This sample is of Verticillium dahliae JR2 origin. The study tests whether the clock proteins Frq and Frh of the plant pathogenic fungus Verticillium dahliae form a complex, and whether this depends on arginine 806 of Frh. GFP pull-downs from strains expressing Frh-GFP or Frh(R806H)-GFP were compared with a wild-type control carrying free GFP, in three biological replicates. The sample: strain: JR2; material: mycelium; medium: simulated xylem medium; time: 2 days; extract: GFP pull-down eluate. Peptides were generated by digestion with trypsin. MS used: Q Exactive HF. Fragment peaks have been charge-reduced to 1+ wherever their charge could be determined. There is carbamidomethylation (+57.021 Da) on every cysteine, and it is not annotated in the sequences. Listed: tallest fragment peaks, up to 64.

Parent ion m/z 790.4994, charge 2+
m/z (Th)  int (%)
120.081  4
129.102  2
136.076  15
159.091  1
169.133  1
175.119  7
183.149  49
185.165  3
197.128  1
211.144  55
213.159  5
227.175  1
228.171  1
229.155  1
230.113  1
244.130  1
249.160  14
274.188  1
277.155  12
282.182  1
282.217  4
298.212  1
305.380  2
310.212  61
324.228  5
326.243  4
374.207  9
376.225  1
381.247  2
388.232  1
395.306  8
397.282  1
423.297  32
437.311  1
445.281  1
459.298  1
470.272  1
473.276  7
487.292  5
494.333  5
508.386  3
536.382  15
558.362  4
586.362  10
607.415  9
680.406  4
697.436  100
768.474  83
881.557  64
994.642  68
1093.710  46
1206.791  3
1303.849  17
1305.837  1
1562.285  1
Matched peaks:
175.119 → y1 +R
274.188 → y2 +V
388.232 → y3 +N
697.436 → y6 +PIV
768.474 → y7 +A
881.557 → y8 +L
994.642 → y9 +L
1206.791 → y11 +IV
1303.849 → y12 +P
277.155 → b2 +YL
374.207 → b3 +P
487.292 → b4 +I
586.362 → b5 +V
1093.710 → b10
470.272 → y4-NH3
680.406 → y6-NH3
376.225 → y7-NH3 2+
249.160 → a2
459.298 → a4
558.362 → a5
183.149 → int(LP-CO)
185.165 → int(IV-CO)
211.144 → int(LP)
213.159 → int(IV)
227.175 → int(LL)
282.182 → int(LAP)
298.212 → int(LLA)
310.212 → int(PIV)
324.228 → int(LPI)
326.243 → int(IVL)
381.247 → int(APIV)
397.282 → int(VLLA)
423.297 → int(LPIV)
536.382 → int(PIVLL)
607.415 → int(PIVLLA)
136.076 → immonium Y
Putative IDs:
  YLPIVLLAPIVNVR - secure
Modifications: none; Chemical formula: C77H130N18O17; Calculated mass: 1578.9861 Da; Intensity explained: 94%; Species: Verticillium dahliae; Order taken from the database: Y1-L2, P9-I10